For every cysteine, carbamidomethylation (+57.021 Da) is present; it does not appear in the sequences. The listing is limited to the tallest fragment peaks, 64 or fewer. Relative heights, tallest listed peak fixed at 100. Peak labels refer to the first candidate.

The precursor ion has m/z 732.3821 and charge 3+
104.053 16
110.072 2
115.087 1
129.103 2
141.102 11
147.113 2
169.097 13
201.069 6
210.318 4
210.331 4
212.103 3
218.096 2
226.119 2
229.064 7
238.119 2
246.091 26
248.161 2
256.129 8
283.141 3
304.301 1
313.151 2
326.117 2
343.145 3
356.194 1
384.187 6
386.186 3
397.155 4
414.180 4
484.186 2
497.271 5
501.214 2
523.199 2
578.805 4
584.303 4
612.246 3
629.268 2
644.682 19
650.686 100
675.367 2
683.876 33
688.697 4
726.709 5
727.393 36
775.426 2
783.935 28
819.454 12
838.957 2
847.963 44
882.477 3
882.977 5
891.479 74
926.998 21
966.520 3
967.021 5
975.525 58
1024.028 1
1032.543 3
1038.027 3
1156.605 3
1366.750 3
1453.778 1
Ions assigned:
- y1, 147.11
- y2, 248.16
- y11, 1156.61
- y11²⁺, 578.81
- y13, 1366.75
- y13²⁺, 683.88
- y14, 1453.78
- y14²⁺, 727.39
- y15²⁺, 783.94
- y16²⁺, 819.45
- y17²⁺, 847.96
- y18²⁺, 891.48
- y19²⁺, 927.00
- y20²⁺, 975.53
- y20³⁺, 650.69
- y21²⁺, 1032.54
- y21³⁺, 688.70
- b2, 246.09
- b3, 343.15
- b4, 414.18
- b5, 501.21
- b7, 629.27
- y1-H2O, 129.10
- y13-NH3²⁺, 675.37
- y15-NH3²⁺, 775.43
- y17-H2O²⁺, 838.96
- y18-H2O²⁺, 882.48
- y20-H2O²⁺, 966.52
- y21-NH3²⁺, 1024.03
- b2-NH3, 229.06
- b3-NH3, 326.12
- b4-NH3, 397.16
- b5-NH3, 484.19
- b7-NH3, 612.25
- a2, 218.10
- a4, 386.19
- precursor-NH3³⁺, 726.71
- PA-CO internal, 141.10
- PA internal, 169.10
- NP internal, 212.10
- PAS-H2O internal, 238.12
- PAS internal, 256.13
- NPA internal, 283.14
- PASG internal, 313.15
- PASGA internal, 384.19
- PASGAL internal, 497.27
- imm(M), 104.05
- y18-H2O²⁺ M+1, 882.98
- y20-H2O²⁺ M+1, 967.02
Candidates, best first:
- MNPASGALSPLPRPNGTANTTK (confident, 99%)
Elemental formula: C92H155N29O31S | Calculated mass: 2194.1165 Da | Precursor error: +3.7 ppm | Matched intensity: 92%

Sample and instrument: The sample derives from Homo sapiens. Experimental condition: strain: U2OS; material: cells; method: Q Exactive HF; fraction: F6. Protein cleavage by trypsin. MS2 fragmentation method: HCD.